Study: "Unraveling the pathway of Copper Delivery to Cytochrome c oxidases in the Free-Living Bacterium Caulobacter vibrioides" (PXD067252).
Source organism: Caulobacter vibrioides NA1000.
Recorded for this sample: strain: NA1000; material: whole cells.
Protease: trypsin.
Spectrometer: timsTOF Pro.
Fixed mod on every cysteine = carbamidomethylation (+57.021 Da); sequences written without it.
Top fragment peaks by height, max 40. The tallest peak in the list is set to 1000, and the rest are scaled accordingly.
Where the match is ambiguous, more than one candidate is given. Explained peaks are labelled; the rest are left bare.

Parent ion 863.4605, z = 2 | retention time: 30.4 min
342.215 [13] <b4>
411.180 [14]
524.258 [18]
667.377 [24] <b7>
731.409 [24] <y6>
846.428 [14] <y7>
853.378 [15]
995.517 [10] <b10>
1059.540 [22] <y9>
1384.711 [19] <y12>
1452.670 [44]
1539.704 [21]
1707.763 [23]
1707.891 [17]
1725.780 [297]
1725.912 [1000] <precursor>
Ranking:
- KAAAPLDNVDSVELQR - very likely
Modifications: none
Molecular formula: C73H124N22O26
Calculated mass: 1724.9057 Da
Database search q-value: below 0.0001
Organism: Caulobacter vibrioides
Observed mass: 1724.906 Da